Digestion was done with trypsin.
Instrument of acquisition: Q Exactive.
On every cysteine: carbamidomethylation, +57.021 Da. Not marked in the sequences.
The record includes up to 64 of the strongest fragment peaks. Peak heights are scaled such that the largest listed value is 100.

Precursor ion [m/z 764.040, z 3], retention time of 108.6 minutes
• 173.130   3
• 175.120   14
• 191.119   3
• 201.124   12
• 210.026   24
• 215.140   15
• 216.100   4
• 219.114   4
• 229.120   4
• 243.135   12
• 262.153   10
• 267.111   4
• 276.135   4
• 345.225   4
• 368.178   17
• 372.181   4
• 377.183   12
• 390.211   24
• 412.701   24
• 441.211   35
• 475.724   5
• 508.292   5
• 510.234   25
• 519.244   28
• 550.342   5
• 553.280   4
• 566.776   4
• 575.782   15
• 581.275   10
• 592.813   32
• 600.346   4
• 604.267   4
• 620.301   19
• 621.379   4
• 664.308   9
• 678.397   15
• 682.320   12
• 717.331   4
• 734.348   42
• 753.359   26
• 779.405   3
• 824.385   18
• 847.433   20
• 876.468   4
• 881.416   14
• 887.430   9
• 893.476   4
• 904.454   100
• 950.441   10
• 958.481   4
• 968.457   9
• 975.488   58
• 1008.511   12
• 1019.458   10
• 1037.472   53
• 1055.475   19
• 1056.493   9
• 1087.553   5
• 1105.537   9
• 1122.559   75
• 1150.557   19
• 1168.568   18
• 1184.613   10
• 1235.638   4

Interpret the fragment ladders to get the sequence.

Since the precursor at m/z 764.040 has charge 3+, its neutral mass is 2289.098 Da.

Reading from the C-terminal end, the y series starts at water plus a proton (19.018):
y1 175.120: +156.102 = R
y2 262.153: +87.033 = S
y? 390.211: +128.058 = tentatively Q, or A + G, order unknown
y? 620.301: +230.090 = tentatively E + T, or M + V, order unknown
y? 734.348: +114.047 = N
y? 847.433: +113.085 = L/I
y? 904.454: +57.021 = G
y? 975.488: +71.034 = A
y? 1122.559: +147.071 = F
y? 1235.638: +113.079 = L/I
Gap between the last y ion and the whole peptide (MH+): 1054.47 = an unassigned stretch

From a start of one proton (1.007), the b ions read from the N-terminal end:
b? 581.275: +580.268 = an unassigned stretch
b? 682.320: +101.045 = T
b? 753.359: +71.039 = A
b? 824.385: +71.026 = A
b? 881.416: +57.031 = G
b? 968.457: +87.041 = S
b? 1055.475: +87.018 = S
b? 1168.568: +113.093 = L/I

These singly charged ions give only part of the sequence: [gap 580.268]TAAGSSLFAGLN[gap 230.090][gap 128.058]SR. Leu and Ile weigh the same, so both are written L.

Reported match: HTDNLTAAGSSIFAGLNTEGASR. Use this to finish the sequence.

580.268: HTDNL, 580.261 by calculation
230.090: TE, 230.090 by calculation
128.058: GA, 128.059 by calculation
Whole peptide: calculated 2289.099 Da, measured 2289.098.

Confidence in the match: 99%
Identified fragments:
SI-28 internal 173.13
y1 175.12
FA-28 internal 191.12
SI internal 201.12
LT internal 215.14
NT internal 216.10
FA internal 219.11
y2 262.15
FAG internal 276.14
b7-18^2 368.18
b7^2 377.18
y4 390.21
b8^2 412.70
b9^2 441.21
b10-18^2 475.72
b11-18^2 519.24
a5 553.28
b12-18^2 575.78
b5 581.28
y6 620.30
b6-18 664.31
b6 682.32
y7 734.35
b7 753.36
b8 824.39
y8 847.43
b9 881.42
y9-17 887.43
y9 904.45
b10-18 950.44
b10 968.46
y10 975.49
b11-18 1037.47
b11 1055.48
y11-17 1105.54
y11 1122.56
b12-18 1150.56
b12 1168.57
y12 1235.64